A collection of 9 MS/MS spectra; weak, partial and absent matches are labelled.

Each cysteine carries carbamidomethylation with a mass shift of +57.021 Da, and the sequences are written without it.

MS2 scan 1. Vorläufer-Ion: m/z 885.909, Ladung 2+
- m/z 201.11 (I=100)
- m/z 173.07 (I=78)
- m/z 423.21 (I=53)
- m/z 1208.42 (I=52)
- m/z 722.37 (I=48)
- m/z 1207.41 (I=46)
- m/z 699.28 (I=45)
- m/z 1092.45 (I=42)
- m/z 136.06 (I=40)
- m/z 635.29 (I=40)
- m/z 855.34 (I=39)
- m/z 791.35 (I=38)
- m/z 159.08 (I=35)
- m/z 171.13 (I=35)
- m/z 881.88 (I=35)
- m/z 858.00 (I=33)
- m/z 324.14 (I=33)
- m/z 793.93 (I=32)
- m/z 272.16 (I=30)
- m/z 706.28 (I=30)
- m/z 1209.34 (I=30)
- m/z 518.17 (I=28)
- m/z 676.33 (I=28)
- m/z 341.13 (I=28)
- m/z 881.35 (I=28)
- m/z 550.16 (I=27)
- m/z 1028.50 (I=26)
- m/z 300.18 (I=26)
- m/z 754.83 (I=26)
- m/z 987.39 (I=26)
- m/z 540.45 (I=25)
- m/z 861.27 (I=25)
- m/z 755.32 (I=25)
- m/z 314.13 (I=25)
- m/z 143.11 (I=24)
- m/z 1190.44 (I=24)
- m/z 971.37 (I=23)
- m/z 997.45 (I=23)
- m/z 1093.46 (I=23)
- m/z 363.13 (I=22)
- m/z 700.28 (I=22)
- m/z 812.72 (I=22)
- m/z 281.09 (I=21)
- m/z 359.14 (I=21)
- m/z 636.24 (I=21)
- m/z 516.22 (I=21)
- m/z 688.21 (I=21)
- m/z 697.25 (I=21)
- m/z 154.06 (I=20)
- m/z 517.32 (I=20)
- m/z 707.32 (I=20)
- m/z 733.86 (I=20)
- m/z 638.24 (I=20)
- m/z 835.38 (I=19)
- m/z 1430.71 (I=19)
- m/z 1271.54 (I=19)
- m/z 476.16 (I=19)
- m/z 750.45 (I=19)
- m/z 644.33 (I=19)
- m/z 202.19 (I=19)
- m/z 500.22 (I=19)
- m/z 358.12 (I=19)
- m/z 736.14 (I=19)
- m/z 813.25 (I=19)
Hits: unknown
Measured neutral mass: 1769.803 Da

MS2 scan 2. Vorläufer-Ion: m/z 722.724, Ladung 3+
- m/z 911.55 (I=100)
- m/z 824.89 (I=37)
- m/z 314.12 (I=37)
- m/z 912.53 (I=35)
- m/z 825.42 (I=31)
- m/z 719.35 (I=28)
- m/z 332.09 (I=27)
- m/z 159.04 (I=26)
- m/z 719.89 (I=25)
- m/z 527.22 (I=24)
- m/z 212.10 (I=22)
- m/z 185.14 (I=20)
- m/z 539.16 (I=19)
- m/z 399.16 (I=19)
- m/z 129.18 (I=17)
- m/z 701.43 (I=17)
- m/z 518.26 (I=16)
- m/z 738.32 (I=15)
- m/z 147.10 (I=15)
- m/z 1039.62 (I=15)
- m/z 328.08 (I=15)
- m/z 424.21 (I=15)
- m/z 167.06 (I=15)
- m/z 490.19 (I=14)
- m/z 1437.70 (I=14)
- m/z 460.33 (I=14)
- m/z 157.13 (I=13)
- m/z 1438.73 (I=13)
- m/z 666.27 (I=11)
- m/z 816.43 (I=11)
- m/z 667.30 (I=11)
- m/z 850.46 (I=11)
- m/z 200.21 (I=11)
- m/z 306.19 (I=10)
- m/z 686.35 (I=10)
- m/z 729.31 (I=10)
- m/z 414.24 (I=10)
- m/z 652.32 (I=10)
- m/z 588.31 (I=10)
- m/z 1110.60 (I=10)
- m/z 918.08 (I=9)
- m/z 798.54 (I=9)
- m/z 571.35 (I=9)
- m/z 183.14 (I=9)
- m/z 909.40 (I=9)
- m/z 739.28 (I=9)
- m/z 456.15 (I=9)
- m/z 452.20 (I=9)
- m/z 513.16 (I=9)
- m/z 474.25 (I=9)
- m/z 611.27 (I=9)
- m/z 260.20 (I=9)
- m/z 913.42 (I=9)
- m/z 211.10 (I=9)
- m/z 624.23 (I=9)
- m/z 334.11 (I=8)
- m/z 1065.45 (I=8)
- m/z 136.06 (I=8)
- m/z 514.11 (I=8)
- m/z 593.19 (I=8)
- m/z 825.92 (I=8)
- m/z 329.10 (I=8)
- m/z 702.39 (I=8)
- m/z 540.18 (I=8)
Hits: {"PSFWPNPDDAKPLIQSILK": "90%"}
Elemental formula: C102H156N24O28; Share of listed intensity explained: 51%; Measured neutral mass: 2165.150 Da; Residues the ladder does not order: P1-S2, P5-N6, P7-D9, P12-L13, S16-I17
Assignments: 147.10 = y1, 157.13 = a2, 159.04 = W immonium, 167.06 = b2-H2O, 185.14 = b2, 260.20 = y2, 314.12 = b3-H2O, 332.09 = b3, 460.33 = y4, 490.19 = a4, 518.26 = b4 or y14+++, 571.35 = y5-NH3, 588.31 = y5, 701.43 = y6, 702.39 = y6 isotope, 719.35 = y13++, 729.31 = b6, 824.89 = y15++, 911.55 = y8, 912.53 = y8 isotope, 918.08 = y16++, 1039.62 = y9, 1110.60 = y10, 1437.70 = y13 or a13

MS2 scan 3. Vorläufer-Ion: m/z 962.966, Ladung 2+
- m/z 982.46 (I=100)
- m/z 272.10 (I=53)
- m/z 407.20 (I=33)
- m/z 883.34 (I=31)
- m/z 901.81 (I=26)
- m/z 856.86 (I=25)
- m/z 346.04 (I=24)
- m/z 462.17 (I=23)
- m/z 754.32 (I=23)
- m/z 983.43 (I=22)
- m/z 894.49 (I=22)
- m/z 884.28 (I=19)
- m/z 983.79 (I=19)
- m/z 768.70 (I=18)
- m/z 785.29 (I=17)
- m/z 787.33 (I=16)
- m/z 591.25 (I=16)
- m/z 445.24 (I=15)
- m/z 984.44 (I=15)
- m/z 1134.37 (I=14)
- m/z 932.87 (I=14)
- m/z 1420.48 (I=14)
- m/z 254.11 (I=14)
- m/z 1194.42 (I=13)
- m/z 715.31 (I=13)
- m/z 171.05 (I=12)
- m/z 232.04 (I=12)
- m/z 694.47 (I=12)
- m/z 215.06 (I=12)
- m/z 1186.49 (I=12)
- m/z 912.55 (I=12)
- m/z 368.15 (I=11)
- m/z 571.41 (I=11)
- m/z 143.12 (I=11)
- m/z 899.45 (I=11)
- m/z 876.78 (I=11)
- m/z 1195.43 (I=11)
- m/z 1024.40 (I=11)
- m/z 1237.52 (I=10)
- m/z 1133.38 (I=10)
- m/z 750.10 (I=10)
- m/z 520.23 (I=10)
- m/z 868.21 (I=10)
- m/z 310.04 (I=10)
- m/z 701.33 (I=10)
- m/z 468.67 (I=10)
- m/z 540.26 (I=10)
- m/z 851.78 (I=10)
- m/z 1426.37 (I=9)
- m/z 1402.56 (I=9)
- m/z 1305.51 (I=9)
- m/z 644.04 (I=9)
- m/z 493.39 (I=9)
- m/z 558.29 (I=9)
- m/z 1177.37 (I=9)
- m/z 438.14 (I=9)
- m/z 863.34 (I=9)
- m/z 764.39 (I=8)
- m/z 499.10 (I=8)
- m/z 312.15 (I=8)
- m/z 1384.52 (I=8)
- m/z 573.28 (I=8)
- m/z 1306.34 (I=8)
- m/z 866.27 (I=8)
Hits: none found
Measured neutral mass: 1923.917 Da

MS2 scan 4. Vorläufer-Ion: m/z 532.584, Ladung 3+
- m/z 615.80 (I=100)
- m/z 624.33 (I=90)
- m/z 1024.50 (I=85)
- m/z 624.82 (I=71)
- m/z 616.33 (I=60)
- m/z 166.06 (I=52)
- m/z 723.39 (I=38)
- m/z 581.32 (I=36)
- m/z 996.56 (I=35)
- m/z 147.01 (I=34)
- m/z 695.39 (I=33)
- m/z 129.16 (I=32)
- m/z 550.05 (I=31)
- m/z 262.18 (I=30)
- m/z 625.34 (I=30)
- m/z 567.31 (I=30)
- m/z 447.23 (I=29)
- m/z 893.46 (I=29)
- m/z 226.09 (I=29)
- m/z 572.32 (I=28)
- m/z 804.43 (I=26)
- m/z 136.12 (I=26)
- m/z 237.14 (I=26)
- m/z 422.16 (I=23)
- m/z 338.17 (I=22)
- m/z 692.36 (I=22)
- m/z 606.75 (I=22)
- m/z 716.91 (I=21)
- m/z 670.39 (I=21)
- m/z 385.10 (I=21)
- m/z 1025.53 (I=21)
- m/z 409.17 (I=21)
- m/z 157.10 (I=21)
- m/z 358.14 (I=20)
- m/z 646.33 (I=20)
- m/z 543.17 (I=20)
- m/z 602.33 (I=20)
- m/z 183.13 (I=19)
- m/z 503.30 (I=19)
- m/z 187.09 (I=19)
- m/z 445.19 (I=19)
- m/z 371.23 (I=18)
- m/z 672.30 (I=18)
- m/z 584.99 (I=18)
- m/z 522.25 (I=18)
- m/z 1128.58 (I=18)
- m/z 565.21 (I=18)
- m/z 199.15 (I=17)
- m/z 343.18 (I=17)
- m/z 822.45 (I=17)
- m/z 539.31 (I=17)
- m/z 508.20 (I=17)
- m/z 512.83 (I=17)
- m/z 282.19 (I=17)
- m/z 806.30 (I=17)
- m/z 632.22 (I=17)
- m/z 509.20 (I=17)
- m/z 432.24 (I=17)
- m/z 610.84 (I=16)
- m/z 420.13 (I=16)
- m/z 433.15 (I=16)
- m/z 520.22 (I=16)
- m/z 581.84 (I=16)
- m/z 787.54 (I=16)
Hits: not identified
Measured neutral mass: 1594.730 Da

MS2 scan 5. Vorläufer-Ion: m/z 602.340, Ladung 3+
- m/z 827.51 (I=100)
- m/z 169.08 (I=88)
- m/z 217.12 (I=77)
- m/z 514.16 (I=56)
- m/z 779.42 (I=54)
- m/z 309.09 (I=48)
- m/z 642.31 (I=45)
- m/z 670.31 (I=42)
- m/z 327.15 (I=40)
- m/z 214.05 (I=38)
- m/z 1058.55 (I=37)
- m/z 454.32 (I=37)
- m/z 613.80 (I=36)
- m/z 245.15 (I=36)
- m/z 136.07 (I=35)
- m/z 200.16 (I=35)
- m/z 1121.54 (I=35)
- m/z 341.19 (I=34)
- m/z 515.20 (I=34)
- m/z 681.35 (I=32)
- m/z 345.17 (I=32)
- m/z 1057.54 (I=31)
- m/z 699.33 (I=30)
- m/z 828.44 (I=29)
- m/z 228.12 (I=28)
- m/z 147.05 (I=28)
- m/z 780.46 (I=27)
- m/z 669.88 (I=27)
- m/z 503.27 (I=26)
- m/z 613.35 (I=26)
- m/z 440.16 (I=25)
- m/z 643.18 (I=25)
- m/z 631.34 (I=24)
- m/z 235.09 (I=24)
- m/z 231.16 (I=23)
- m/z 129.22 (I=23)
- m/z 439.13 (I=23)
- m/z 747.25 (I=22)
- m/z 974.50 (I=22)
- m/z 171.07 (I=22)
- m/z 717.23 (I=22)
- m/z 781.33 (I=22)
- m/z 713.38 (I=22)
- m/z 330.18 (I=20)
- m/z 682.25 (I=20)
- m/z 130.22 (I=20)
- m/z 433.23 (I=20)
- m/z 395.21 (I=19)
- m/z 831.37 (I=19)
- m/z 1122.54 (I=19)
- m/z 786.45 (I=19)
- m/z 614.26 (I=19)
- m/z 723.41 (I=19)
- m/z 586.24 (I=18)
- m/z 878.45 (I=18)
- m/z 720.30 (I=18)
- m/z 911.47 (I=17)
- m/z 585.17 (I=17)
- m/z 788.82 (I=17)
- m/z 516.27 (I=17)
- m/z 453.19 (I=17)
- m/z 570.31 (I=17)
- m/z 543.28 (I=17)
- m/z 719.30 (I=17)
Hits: {"LMVNLIFM[Oxidation]PVKDQIK": "95%"}
Elemental formula: C83H141N19O21S2; Share of listed intensity explained: 26%; Protein: site-specific DNA-methyltransferase (adenine-specific) (Tery_4473, Q10WB4); Measured neutral mass: 1803.998 Da; Residues the ladder does not order: L1-M2, V3-I6, P9-V10, D12-I14
Assignments: 147.05 = y1, 217.12 = a2, 245.15 = b2, 440.16 = b4-H2O, 503.27 = y4, 613.35 = y5-H2O, 631.34 = y5, 713.38 = y6-NH3, 827.51 = y7, 828.44 = y7 isotope, 831.37 = b7, 974.50 = y8, 1121.54 = y9, 1122.54 = y9 isotope

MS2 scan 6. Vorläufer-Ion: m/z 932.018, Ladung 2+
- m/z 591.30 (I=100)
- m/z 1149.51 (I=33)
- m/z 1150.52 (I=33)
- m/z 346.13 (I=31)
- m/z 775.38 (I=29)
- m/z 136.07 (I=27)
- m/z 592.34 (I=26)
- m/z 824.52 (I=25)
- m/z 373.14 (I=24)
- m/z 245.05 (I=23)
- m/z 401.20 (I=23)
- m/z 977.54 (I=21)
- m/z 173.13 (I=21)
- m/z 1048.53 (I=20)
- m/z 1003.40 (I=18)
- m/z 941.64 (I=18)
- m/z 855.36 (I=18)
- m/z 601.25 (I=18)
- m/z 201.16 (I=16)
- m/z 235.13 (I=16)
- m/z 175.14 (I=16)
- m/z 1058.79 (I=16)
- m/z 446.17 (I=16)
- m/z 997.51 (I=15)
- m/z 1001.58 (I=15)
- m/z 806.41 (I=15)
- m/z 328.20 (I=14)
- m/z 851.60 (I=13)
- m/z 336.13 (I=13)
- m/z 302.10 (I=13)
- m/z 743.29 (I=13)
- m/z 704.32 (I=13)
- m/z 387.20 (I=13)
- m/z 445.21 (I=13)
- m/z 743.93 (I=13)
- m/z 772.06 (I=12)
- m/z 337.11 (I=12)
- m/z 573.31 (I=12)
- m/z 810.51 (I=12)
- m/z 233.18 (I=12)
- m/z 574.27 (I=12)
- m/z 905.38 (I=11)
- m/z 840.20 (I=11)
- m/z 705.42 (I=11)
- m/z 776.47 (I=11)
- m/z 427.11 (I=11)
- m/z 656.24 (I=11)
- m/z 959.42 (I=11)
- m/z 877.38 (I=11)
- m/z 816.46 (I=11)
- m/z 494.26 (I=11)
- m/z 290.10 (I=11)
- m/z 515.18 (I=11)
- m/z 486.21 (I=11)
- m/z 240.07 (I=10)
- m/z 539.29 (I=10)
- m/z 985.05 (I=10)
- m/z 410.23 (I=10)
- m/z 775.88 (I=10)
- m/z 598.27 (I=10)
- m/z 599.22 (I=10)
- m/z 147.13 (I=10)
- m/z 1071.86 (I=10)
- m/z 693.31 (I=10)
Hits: {"SLLPM[Oxidation]GVTATTAIPTFVK": "99%"}
Elemental formula: C85H143N19O25S; Share of listed intensity explained: 30%; Measured neutral mass: 1862.021 Da; Residues the ladder does not order: S1-L2, L3-V7, T15-V17
Assignments: 147.13 = y1, 173.13 = a2, 201.16 = b2, 494.26 = y4, 573.31 = y5-H2O, 591.30 = y5, 592.34 = y5 isotope, 704.32 = y6, 775.38 = y7, 959.42 = a10 or y9-H2O, 977.54 = y9, 1048.53 = y10, 1149.51 = y11

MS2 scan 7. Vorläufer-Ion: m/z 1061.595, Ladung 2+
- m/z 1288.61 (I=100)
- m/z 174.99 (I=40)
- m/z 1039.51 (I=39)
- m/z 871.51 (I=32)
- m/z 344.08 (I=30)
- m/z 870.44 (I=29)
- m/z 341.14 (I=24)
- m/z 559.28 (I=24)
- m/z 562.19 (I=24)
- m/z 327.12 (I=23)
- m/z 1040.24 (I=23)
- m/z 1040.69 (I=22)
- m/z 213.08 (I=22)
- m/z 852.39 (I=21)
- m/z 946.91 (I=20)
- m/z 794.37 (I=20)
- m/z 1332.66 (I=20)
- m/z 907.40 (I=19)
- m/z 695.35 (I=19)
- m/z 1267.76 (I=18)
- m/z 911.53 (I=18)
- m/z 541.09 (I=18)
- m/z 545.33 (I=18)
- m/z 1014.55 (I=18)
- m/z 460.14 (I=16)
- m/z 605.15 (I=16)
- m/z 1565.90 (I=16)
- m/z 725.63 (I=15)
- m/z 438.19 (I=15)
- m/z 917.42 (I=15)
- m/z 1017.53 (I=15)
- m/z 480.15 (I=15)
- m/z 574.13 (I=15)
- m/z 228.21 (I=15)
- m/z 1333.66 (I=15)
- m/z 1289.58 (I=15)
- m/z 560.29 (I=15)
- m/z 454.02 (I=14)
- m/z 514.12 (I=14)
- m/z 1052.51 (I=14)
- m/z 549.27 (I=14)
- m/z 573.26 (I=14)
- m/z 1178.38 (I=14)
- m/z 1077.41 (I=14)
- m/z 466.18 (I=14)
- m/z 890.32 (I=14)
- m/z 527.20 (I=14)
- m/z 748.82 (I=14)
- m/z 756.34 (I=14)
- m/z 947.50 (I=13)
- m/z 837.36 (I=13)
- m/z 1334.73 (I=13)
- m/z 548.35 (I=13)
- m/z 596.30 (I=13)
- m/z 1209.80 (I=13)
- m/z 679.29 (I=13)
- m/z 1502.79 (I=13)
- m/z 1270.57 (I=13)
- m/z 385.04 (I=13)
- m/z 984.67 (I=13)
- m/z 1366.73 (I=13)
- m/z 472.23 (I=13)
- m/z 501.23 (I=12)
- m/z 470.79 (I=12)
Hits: unidentified
Measured neutral mass: 2121.175 Da

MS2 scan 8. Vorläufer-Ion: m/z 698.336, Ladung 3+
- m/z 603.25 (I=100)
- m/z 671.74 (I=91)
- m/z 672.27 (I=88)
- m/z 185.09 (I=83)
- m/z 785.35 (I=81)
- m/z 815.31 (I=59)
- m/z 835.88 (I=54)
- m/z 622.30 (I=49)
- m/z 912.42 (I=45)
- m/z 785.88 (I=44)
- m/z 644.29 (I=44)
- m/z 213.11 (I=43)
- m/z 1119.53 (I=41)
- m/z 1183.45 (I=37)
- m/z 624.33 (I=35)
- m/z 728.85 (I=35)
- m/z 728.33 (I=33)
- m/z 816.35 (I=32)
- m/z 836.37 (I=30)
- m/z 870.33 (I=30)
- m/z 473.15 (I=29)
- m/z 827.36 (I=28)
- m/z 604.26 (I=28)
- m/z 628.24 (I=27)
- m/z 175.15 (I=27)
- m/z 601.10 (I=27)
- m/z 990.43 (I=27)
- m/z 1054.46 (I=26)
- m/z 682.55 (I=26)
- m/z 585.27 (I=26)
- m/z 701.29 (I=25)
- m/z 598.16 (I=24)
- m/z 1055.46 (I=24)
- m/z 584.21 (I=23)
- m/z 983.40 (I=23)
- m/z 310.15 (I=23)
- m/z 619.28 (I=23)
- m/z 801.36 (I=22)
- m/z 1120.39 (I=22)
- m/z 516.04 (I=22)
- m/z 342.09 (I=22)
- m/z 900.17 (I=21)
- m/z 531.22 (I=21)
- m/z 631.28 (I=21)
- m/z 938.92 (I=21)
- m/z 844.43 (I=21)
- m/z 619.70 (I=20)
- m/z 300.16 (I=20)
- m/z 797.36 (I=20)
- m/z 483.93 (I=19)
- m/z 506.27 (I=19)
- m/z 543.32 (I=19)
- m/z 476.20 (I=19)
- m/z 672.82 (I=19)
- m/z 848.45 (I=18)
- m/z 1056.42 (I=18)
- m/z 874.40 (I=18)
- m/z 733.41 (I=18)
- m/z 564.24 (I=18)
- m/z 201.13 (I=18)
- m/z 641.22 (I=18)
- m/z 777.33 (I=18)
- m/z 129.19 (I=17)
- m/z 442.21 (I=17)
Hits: no reliable match
Measured neutral mass: 2091.986 Da

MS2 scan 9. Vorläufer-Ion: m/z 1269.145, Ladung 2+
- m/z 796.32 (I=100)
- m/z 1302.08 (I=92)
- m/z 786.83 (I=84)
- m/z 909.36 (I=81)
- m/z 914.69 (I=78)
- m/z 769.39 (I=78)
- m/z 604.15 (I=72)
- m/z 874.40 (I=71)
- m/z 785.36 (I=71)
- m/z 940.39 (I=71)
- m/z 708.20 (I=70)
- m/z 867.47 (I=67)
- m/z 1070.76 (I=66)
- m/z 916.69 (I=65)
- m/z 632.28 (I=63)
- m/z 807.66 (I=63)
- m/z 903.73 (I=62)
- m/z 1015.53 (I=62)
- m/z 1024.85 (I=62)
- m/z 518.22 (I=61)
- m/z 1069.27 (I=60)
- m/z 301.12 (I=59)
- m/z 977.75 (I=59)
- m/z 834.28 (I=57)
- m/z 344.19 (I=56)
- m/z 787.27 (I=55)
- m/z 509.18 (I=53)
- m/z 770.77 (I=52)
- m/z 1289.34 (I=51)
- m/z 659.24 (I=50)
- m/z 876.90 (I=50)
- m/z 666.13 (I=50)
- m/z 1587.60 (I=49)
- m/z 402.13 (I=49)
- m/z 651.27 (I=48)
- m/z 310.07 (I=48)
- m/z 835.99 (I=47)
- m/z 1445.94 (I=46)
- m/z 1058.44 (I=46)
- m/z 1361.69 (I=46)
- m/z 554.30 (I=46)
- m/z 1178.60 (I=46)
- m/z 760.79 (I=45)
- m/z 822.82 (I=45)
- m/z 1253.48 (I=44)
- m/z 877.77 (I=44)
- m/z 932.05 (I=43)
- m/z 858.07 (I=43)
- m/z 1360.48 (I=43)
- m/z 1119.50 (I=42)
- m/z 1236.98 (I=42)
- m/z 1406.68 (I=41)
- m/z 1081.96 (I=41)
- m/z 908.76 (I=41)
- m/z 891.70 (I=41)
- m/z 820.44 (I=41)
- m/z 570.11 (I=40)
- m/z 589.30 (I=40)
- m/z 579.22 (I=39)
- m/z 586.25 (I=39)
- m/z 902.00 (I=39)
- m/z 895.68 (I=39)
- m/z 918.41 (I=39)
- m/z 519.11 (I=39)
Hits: not identified
Measured neutral mass: 2536.275 Da

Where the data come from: The sample material stems from Trichodesmium erythraeum IMS101. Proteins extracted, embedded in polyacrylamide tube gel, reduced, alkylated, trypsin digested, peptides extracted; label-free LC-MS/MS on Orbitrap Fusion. Sample conditions: strain: IMS101. Proteins were cut into peptides with trypsin. Which instrument? Orbitrap Fusion. Fragments were measured at unit resolution, so match them within 0.5 m/z.